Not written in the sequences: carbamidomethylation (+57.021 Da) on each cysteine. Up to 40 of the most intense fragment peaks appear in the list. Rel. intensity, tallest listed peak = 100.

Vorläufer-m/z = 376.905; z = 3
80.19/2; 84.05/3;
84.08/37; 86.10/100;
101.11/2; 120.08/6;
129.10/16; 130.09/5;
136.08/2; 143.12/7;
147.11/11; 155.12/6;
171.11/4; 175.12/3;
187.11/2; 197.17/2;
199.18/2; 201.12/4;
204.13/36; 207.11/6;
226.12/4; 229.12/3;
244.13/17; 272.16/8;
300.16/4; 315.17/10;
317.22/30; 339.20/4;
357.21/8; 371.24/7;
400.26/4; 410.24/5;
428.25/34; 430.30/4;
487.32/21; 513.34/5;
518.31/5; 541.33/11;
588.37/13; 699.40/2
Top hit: KDLAITGIIGK
P(correct): 99%
PTMs: none; Calculated mass: 1127.6914 Da; Intensity explained: 88%; Backbone bonds with an ion: 9 of 10; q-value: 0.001; Precursor neutral mass: 1127.693 Da; Order taken from the database: K1-D2
Ion assignments:
84.08 → Imm-K-NH3
86.10 → Imm-L/I
101.11 → a1
129.10 → y1-H2O
130.09 → y1-NH3
143.12 → internal GI-CO
147.11 → y1
171.11 → internal GI
187.11 → y2-NH3
201.12 → internal DL-CO
204.13 → y2
226.12 → b2-H2O
229.12 → internal DL
244.13 → b2
272.16 → internal ITG
300.16 → internal DLA
317.22 → y3
339.20 → b3-H2O
357.21 → b3
400.26 → a4
410.24 → b4-H2O
428.25 → b4
430.30 → y4
487.32 → y5
513.34 → a5
541.33 → b5
588.37 → y6
699.40 → b7

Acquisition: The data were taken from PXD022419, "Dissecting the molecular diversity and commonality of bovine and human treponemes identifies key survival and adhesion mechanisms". Conditions of this sample: organism: Treponema phagedenis; material: cell pellet. Proteins were subjected to digestion with trypsin. The instrument used was Q Exactive.